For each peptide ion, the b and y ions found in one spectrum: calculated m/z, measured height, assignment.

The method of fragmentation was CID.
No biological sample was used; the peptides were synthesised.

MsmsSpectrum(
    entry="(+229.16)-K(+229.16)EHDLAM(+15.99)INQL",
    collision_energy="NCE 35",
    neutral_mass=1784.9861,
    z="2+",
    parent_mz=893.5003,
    mz_array=np.array([541.324, 576.843, 587.428, 650.360, 706.902, 716.471, 763.924, 818.444, 827.953, 853.530, 968.557, 1070.530, 1081.641, 1152.678, 1412.797]),
    intensity_array=np.array([8, 20, 8, 44, 24, 8, 52, 12, 100, 28, 40, 4, 12, 16, 4]),
    label=["b5++", "b6++", "b1", "b7++", "b8++", "b2", "b9++", "y7", "b10++", "b3", "b4", "y9", "b5", "b6", "b8"]
)

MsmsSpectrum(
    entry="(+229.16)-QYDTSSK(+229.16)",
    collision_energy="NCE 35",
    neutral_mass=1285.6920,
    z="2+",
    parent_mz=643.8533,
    mz_array=np.array([358.229, 376.276, 463.308, 521.292, 550.340, 636.319, 651.387, 737.367, 766.414, 824.399, 911.431, 929.478]),
    intensity_array=np.array([22, 12, 17, 11, 23, 100, 73, 5, 20, 5, 6, 50]),
    label=["b1", "y1", "y2", "b2", "y3", "b3", "y4", "b4", "y5", "b5", "b6", "y6"]
)

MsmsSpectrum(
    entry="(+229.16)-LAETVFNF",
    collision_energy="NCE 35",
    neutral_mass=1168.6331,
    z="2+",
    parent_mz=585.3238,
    mz_array=np.array([280.129, 343.254, 414.291, 427.198, 526.266, 543.334, 627.314, 644.382, 743.450, 890.518, 1004.561]),
    intensity_array=np.array([17, 1, 2, 26, 3, 6, 2, 9, 100, 38, 8]),
    label=["y2", "b1", "b2", "y3", "y4", "b3", "y5", "b4", "b5", "b6", "b7"]
)

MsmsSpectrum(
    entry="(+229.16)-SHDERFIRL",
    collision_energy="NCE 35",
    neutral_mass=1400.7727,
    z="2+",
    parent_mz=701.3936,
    mz_array=np.array([317.202, 417.253, 454.261, 501.254, 543.296, 548.355, 557.796, 569.288, 635.846, 833.499, 854.432, 948.526, 1114.584]),
    intensity_array=np.array([3, 3, 3, 3, 3, 4, 4, 74, 100, 35, 3, 1, 3]),
    label=["b1", "y6++", "b2", "b6++", "y8++", "y4", "b7++", "b3", "b8++", "y6", "b5", "y7", "b7"]
)

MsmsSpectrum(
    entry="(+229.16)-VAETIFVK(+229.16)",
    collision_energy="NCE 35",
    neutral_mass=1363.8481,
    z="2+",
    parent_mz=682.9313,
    mz_array=np.array([329.239, 376.276, 400.276, 418.776, 475.344, 529.318, 622.413, 630.366, 735.497, 743.450, 836.544, 890.518, 965.587, 989.587, 1036.624]),
    intensity_array=np.array([39, 59, 26, 1, 43, 63, 92, 52, 39, 51, 72, 64, 35, 44, 100]),
    label=["b1", "y1", "b2", "y5++", "y2", "b3", "y3", "b4", "y4", "b5", "y5", "b6", "y6", "b7", "y7"]
)

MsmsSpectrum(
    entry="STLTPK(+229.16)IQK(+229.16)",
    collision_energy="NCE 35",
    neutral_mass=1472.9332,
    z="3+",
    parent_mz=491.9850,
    mz_array=np.array([189.087, 302.171, 309.213, 376.276, 403.219, 429.268, 485.810, 487.842, 500.271, 504.334, 536.368, 549.840, 586.892, 617.418, 643.434]),
    intensity_array=np.array([2, 2, 1, 24, 24, 29, 20, 1, 2, 18, 100, 9, 30, 4, 9]),
    label=["b2", "b3", "y3++", "y1", "b4", "b6++", "b7++", "y4++", "b5", "y2", "y5++", "b8++", "y6++", "y3", "y7++"]
)

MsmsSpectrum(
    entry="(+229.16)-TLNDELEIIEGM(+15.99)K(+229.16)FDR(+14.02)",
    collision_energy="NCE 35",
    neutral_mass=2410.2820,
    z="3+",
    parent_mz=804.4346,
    mz_array=np.array([331.218, 404.748, 444.302, 451.230, 506.776, 558.345, 571.297, 627.839, 673.372, 684.381, 802.414, 808.488, 869.966, 915.498, 927.479, 981.037, 984.501, 1012.545, 1041.043, 1044.541, 1054.571, 1112.085, 1141.587, 1157.625, 1254.671, 1270.709, 1399.752]),
    intensity_array=np.array([4, 2, 3, 2, 6, 4, 1, 2, 33, 4, 2, 1, 18, 7, 2, 5, 4, 4, 6, 30, 2, 100, 4, 13, 2, 5, 10]),
    label=["b1", "y4++", "b2", "y3", "y6++", "b3", "y7++", "y8++", "b4", "y9++", "b5", "y4", "y12++", "b6", "y13++", "b13++", "y14++", "y6", "y15++", "b7", "b14++", "b15++", "y7", "b8", "y8", "b9", "b10"]
)

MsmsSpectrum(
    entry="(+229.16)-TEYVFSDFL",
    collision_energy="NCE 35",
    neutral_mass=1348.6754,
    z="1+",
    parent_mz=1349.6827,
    mz_array=np.array([460.260, 623.324, 722.392, 869.461, 956.493, 1071.520, 1218.588]),
    intensity_array=np.array([10, 21, 30, 24, 12, 100, 35]),
    label=["b2", "b3", "b4", "b5", "b6", "b7", "b8"]
)

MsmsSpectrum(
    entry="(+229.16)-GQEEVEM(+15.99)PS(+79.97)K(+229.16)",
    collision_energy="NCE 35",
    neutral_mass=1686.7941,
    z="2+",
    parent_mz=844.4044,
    mz_array=np.array([287.192, 376.276, 415.250, 543.274, 544.293, 640.327, 673.335, 701.312, 772.404, 787.362, 901.446, 916.405, 1015.473, 1048.482, 1144.516, 1145.535, 1312.533]),
    intensity_array=np.array([2, 29, 6, 20, 14, 24, 17, 1, 35, 100, 42, 4, 5, 70, 4, 3, 1]),
    label=["b1", "y1", "b2", "y2", "b3", "y3", "b4", "y9++", "b5", "y4", "b6", "y5", "y6", "b7", "y7", "b8", "b9"]
)

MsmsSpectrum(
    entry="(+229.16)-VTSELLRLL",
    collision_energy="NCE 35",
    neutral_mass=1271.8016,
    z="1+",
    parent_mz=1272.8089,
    mz_array=np.array([401.287, 430.286, 514.371, 517.318, 627.455, 646.361, 756.498, 759.445, 843.530, 872.529, 944.578, 1028.630, 1141.714]),
    intensity_array=np.array([2, 4, 5, 7, 30, 42, 4, 58, 8, 58, 7, 100, 48]),
    label=["y3", "b2", "y4", "b3", "y5", "b4", "y6", "b5", "y7", "b6", "y8", "b7", "b8"]
)

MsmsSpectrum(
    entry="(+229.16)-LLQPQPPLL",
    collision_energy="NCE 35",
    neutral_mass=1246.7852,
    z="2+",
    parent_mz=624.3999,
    mz_array=np.array([342.239, 439.292, 456.338, 584.397, 664.403, 792.461, 809.508, 906.561]),
    intensity_array=np.array([1, 86, 3, 14, 12, 2, 100, 1]),
    label=["y3", "y4", "b2", "b3", "y6", "y7", "b5", "b6"]
)

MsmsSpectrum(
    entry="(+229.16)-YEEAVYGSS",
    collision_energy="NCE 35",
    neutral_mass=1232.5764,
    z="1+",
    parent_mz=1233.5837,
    mz_array=np.array([393.234, 522.276, 651.319, 722.356, 821.424, 984.488, 1041.509, 1128.541]),
    intensity_array=np.array([4, 15, 41, 71, 100, 73, 31, 33]),
    label=["b1", "b2", "b3", "b4", "b5", "b6", "b7", "b8"]
)